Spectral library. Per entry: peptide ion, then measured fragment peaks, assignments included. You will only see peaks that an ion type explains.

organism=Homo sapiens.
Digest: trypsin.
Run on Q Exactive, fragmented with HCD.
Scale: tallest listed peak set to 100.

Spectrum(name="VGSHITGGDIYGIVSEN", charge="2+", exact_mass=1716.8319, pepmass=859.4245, data=[(129.101, 22, "a_2"), (133.060, 32, "y_1"), (136.075, 83, "immonium Y"), (216.097, 17, "internal TGG"), (226.118, 12, "b_3-H2O"), (244.092, 32, "y_2-H2O"), (270.180, 20, "internal GIV"), (349.135, 18, "y_3"), (494.271, 14, "b_5"), (579.280, 16, "b_12++"), (709.373, 13, "b_8"), (824.384, 57, "b_9"), (937.472, 46, "b_10"), (1100.532, 28, "b_11"), (1157.563, 100, "b_12"), (1270.657, 35, "b_13"), (1369.708, 17, "b_14")])
Chance of being right: 0.99

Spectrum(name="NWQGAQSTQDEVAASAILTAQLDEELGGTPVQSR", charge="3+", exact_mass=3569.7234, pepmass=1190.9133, data=[(245.127, 22, "y_2-NH3"), (262.148, 14, "y_2"), (313.151, 7, "internal GGTP"), (317.146, 8, "internal QST"), (325.184, 6, "internal PVQ"), (373.180, 7, "y_3-NH3"), (390.207, 22, "y_3"), (429.186, 17, "b_3"), (486.211, 8, "b_4"), (557.246, 11, "b_5"), (586.328, 100, "y_5"), (685.302, 20, "b_6"), (687.377, 11, "y_6"), (726.381, 11, "y_7-H2O"), (784.399, 11, "y_8-NH3"), (801.418, 86, "y_8"), (914.498, 29, "y_9"), (1043.541, 23, "y_10"), (1172.587, 23, "y_11"), (1245.507, 20, "b_11"), (1287.611, 55, "y_12"), (1344.585, 17, "b_12"), (1400.696, 32, "y_13"), (1511.727, 17, "y_14-NH3"), (1599.788, 22, "y_15"), (1600.796, 28, "y_15 isotope"), (1682.835, 11, "y_16-H2O"), (1700.819, 23, "y_16"), (1813.923, 16, "y_17")])
Chance of being right: 0.99

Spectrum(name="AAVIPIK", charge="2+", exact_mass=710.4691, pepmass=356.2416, data=[(70.065, 34, "immonium P"), (72.081, 49, "immonium V"), (84.081, 17, "immonium K-NH3"), (86.097, 73, "immonium L/I"), (115.087, 100, "a_2"), (129.102, 15, "y_1-H2O"), (130.086, 12, "y_1-NH3"), (143.081, 51, "b_2"), (143.117, 15, "internal AV-CO"), (147.113, 50, "y_1"), (171.113, 11, "internal AV"), (183.149, 50, "internal IP-CO"), (185.164, 24, "internal VI-CO"), (211.144, 37, "internal IP"), (213.159, 10, "internal VI"), (242.149, 13, "b_3"), (260.196, 17, "y_2"), (324.225, 4, "internal IPI"), (470.334, 25, "y_4"), (569.402, 8, "y_5"), (640.438, 11, "y_6")])
Chance of being right: 0.95